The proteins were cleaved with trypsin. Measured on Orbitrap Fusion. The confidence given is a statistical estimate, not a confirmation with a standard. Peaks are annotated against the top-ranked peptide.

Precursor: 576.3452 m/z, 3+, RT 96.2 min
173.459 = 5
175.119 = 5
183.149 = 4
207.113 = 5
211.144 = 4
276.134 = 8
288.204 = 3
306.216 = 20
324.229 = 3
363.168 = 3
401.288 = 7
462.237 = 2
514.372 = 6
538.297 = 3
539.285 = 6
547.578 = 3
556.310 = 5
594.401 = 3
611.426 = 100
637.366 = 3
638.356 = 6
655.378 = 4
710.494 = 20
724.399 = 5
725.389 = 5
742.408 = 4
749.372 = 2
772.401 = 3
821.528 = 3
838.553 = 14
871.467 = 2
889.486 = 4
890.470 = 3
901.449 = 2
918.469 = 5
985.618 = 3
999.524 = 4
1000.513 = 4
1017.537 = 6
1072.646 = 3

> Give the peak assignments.
mz,ion
175.119,y1 +R
288.204,y2 +L
401.288,y3 +I
514.372,y4 +L
611.426,y5 +P
306.216,y5++
710.494,y6 +V
838.553,y7 +Q
985.618,y8 +F
1072.646,y9 +S
556.310,b5
655.378,b6 +V
742.408,b7 +S
889.486,b8 +F
1017.537,b9 +Q
594.401,y5-NH3
821.528,y7-NH3
538.297,b5-H2O
539.285,b5-NH3
637.366,b6-H2O
638.356,b6-NH3
724.399,b7-H2O
725.389,b7-NH3
871.467,b8-H2O
999.524,b9-H2O
1000.513,b9-NH3
183.149,internal PL-CO
211.144,internal PL
276.134,internal FQ
324.229,internal PLI
363.168,internal SFQ
462.237,internal VSFQ

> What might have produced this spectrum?
QKEAVVSFQVPLILR [confident, 99%]

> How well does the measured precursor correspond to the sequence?
The error is -0.2 ppm, given a calculated m/z of 576.3453.

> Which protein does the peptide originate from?
SID1 transmembrane family member 2 (Sidt2, Q8CIF6), residues 86 to 100.

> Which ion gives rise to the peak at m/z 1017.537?
It is b9 at m/z 1017.537: the first 9 residues (QKEAVVSFQ), charge 1+.